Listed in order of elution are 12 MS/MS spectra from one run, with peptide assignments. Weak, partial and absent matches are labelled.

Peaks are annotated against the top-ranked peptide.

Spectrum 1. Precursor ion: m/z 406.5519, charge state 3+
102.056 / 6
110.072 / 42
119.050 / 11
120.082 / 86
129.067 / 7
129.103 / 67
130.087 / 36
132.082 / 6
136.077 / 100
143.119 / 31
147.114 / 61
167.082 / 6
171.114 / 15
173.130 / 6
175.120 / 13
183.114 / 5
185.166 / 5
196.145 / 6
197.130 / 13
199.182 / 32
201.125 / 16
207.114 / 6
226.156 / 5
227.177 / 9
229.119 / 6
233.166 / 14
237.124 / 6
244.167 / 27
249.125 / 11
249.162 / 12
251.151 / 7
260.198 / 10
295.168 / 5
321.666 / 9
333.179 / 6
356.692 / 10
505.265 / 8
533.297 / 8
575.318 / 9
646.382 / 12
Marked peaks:
ion	m/z
immonium H	110.072
y1-H2O+	129.103
y1-NH3+	130.087
immonium Y	136.077
y1+	147.114
a2+	249.162
y2+	260.198
b5++	321.666
y6++	356.692
b4+	505.265
y5+	575.318
Candidates:
1. YLDLHSNNLK selected as M+1, 65%
2. none of these, 35%

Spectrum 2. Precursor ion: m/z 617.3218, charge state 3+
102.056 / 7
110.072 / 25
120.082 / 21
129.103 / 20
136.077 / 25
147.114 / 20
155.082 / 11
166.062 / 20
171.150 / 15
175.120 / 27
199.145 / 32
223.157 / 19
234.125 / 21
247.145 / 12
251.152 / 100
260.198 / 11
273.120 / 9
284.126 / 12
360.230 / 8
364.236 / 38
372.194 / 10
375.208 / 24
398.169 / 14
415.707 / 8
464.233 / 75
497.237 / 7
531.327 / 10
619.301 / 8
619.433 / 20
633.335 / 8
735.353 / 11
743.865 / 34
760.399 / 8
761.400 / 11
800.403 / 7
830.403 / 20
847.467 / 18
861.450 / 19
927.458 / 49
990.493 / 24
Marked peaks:
ion	m/z
immonium E	102.056
immonium H	110.072
internal PG	155.082
y1+	175.120
a2+	223.157
b2+	251.152
y2-NH3+	273.120
internal PGE	284.126
b3+	364.236
b7-H2O++	372.194
internal PGEN	398.169
internal PGENV	497.237
y4+	531.327
y13-NH3++	735.353
y13++	743.865
y6+	760.399
b7+	761.400
y14++	800.403
y7+	861.450
y8+	990.493
Candidates:
1. LHIPGENVQ(deam)TNDLKDR, 98%

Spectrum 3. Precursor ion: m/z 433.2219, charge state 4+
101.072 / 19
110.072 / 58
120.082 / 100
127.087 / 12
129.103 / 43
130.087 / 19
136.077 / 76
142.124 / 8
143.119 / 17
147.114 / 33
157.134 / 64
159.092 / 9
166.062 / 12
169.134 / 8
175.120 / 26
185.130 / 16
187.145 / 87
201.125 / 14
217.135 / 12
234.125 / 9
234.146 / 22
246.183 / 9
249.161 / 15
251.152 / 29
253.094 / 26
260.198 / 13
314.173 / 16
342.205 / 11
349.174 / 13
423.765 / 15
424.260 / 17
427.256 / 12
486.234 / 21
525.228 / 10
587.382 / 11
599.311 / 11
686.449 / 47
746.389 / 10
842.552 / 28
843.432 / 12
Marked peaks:
ion	m/z
immonium H	110.072
immonium F	120.082
y1-H2O+	129.103
y1-NH3+	130.087
y1+	147.114
a2+	187.145
y2+	234.146
y3+	349.174
y4+	486.234
internal LHNC(cam)	525.228
y6+	746.389
Candidates:
1. TILHNC(cam)FPFLHDSK selected as M+1, 99%

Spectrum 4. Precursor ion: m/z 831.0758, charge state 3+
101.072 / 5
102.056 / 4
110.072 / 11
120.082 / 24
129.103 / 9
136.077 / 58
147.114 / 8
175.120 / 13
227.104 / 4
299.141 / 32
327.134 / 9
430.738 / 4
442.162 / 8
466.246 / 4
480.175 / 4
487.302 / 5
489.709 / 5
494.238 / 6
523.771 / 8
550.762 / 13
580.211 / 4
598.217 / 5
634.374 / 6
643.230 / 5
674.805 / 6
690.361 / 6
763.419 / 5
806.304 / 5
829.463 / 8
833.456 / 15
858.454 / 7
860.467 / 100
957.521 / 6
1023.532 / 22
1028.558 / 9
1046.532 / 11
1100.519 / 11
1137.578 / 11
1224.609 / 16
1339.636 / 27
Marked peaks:
ion	m/z
a2+	101.072
immonium E	102.056
immonium H	110.072
immonium F	120.082
y1-H2O+	129.103
immonium Y	136.077
y1+	147.114
y4-NH3+	466.246
b5+	494.238
y9++	550.762
b7+	690.361
b9+	858.454
b10+	957.521
b11+	1028.558
y9+	1100.519
Candidates:
1. GAEVHPVPAVAFTDPENYNHQAK, 90%

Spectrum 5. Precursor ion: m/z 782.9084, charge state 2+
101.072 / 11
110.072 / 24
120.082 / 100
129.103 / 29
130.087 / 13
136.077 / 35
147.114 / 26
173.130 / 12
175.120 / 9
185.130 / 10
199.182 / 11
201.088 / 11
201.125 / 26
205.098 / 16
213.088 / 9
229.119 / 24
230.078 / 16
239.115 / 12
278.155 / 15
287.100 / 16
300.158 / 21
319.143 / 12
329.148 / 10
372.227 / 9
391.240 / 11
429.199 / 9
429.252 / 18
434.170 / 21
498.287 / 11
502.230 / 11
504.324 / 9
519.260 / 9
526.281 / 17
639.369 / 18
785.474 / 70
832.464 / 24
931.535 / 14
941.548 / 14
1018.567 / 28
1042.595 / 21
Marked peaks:
ion	m/z
immonium F	120.082
y1-H2O+	129.103
y1-NH3+	130.087
y1+	147.114
b2+	205.098
y2+	278.155
internal GND	287.100
b3+	319.143
internal VNN(deam)	329.148
y3+	391.240
b4+	434.170
y4+	504.324
y7+	832.464
y8+	931.535
y9+	1018.567
Candidates:
1. FGNDLSVNN(deam)VLLMK, 50%
2. FGNDLSVN(deam)NVLLMK, 50%
Too few site-determining ions to place the modification firmly.

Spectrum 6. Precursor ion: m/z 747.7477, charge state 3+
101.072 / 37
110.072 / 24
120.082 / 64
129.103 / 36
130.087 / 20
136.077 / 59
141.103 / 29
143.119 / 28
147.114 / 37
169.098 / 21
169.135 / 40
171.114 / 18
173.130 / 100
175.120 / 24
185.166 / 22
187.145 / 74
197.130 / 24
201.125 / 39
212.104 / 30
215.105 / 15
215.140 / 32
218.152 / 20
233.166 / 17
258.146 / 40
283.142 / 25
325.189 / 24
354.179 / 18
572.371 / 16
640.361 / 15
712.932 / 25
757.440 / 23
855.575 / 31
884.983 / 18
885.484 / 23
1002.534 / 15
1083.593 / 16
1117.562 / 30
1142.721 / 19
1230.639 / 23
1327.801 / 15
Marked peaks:
ion	m/z
immonium Q	101.072
a2+	173.130
y1+	175.120
b2+	201.125
b3+	258.146
internal PNL	325.189
y15++	884.983
y15++ iso1	885.484
y8+	1002.534
y9+	1117.562
y10+	1230.639
Candidates:
1. SLGITPNLTLLDQLDDEKVR selected as M+1, 90%

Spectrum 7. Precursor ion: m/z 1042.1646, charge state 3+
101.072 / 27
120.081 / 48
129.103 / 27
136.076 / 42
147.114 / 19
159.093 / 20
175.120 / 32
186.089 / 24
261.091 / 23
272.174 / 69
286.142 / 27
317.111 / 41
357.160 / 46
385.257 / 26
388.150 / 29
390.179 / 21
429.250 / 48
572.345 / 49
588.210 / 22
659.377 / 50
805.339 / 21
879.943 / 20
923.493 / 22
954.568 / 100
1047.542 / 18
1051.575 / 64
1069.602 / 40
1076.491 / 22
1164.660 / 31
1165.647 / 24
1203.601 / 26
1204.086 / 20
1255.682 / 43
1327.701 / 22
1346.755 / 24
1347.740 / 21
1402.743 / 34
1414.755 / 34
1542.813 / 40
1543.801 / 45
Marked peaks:
ion	m/z
immonium Q	101.072
immonium F	120.081
immonium Y	136.076
y1+	175.120
y2+	272.174
b3+	317.111
y3+	385.257
b4+	388.150
internal FNQ	390.179
b6-H2O+	588.210
y10+	1051.575
y11+	1164.660
y13+	1414.755
y14+	1542.813
Candidates:
1. SDNASMIDFNQNMIQSYLGANSSHLLPR selected as M+1, 50%
2. SDNASMIDFNQN(deam)MIQSYLGANSSHLLPR, 15%
3. SDNASMIDFN(deam)QNMIQSYLGANSSHLLPR, 15%
4. none of these, 20%

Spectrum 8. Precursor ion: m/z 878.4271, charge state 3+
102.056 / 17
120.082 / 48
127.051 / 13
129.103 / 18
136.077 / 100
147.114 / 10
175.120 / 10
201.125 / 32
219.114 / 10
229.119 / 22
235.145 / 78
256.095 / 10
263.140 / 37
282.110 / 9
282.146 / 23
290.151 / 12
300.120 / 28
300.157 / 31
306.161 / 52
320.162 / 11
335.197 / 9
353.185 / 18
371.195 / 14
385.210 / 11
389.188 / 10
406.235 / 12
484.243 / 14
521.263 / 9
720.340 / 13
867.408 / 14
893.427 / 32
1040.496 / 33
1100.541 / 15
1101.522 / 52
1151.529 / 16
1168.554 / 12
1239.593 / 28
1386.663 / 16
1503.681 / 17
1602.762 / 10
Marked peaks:
ion	m/z
immonium E	102.056
immonium F	120.082
immonium Y	136.077
y1+	175.120
internal DI-CO	201.125
internal DI	229.119
a2+	235.145
b2+	263.140
internal PSD-H2O	282.110
internal PSD	300.120
internal DIA	300.157
y2+	306.161
b3+	320.162
internal PSDIA	484.243
y6+	720.340
y7+	867.408
y9+	1101.522
y12+	1503.681
y13+	1602.762
Candidates:
1. YVGNPSDIALVEC(cam)LPHFGLEDMR selected as M+1, 85%
2. none of these, 15%

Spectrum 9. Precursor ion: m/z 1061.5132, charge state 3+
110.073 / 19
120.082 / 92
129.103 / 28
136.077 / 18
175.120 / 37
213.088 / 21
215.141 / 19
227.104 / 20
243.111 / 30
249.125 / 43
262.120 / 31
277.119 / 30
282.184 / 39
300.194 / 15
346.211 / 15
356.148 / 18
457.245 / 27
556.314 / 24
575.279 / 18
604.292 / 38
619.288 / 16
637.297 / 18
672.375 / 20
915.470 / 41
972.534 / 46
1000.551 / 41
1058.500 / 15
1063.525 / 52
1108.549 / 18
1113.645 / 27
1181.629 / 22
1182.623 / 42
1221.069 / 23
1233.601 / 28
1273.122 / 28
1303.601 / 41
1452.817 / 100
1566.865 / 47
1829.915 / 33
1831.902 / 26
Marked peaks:
ion	m/z
immonium F	120.082
y1+	175.120
a2+	249.125
b2+	277.119
internal PEE	356.148
y5+	604.292
b5-H2O+	619.288
b5+	637.297
y16++	915.470
y20++	1108.549
y11+	1233.601
y23++	1273.122
y16+	1829.915
Candidates:
1. EFFNVAEETGEVPEEIKSDLSNLPNMSR selected as M+1, 90%

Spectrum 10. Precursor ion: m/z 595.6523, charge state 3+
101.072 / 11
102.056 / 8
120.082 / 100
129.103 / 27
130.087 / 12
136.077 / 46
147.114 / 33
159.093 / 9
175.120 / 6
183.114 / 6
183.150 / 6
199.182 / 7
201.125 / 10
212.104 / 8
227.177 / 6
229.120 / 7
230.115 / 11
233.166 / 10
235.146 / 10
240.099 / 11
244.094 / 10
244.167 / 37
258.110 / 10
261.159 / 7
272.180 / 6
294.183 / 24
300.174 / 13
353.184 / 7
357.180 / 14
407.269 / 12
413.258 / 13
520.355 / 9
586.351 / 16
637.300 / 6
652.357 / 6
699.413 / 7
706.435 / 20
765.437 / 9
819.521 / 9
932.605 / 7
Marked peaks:
ion	m/z
immonium Q	101.072
immonium E	102.056
immonium F	120.082
y1-H2O+	129.103
y1-NH3+	130.087
immonium Y	136.077
y1+	147.114
internal LD-CO	201.125
internal LD	229.120
internal FL-CO	233.166
a2+	235.146
internal DQ	244.094
y2+	244.167
internal FL	261.159
internal LDQ	357.180
y6+	699.413
Candidates:
1. VYGTEFAGFLDQIVPK selected as M+1, 60%
2. none of these, 40%

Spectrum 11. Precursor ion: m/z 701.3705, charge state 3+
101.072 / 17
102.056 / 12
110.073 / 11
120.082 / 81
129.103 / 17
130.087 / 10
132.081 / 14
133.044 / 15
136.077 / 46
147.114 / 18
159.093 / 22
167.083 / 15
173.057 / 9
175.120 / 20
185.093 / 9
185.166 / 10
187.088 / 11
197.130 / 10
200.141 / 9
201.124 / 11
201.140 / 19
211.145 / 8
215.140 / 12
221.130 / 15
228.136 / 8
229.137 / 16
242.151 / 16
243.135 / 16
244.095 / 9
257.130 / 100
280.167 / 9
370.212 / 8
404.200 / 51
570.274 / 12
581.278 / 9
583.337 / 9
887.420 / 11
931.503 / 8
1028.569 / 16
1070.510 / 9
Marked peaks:
ion	m/z
immonium Q	101.072
immonium E	102.056
immonium F	120.082
y1-H2O+	129.103
y1-NH3+	130.087
immonium Y	136.077
y1+	147.114
immonium W	159.093
y9+	931.503
y10+	1028.569
Candidates:
1. YWQFISVFPGESIGEIVK selected as M+3, 45%
2. TVTM(ox)ASLGEAPLNHFKNQK, 10%
3. none of these, 45%
The evidence is split between these peptides.

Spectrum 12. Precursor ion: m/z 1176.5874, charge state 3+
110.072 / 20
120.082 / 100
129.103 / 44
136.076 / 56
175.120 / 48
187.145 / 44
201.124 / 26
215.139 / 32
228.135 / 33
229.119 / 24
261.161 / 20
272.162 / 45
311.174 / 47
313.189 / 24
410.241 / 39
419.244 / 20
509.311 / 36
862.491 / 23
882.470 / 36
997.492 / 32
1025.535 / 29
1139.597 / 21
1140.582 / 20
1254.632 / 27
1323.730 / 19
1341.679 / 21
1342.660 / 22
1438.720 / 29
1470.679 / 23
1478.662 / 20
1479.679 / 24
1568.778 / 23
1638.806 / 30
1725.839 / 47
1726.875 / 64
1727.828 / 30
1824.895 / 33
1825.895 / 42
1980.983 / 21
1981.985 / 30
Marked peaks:
ion	m/z
immonium F	120.082
immonium Y	136.076
y1+	175.120
b2+	228.135
b3-H2O+	311.174
b4-H2O+	410.241
y8+	882.470
y9+	997.492
y12+	1254.632
y13+	1341.679
y14+	1470.679
Candidates:
1. NLTVWTEVLQDSFLDFFESGSLDYATATSIR selected as M+2, 60%
2. none of these, 40%

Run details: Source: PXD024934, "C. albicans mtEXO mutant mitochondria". The analysed material came from Candida albicans. The study examines how loss of the main mitochondrial RNA-degrading complex (mtEXO) changes the mitochondrial proteome of Candida albicans. Proteins from mitochondria isolated from mutant and control strains were compared by LC-MS/MS. Recorded for this sample: material: isolated mitochondria; extract: FASP trypsin digest. Enzyme used for proteolysis: trypsin. Fragmentation was carried out by HCD, with LTQ Orbitrap Elite as the instrument.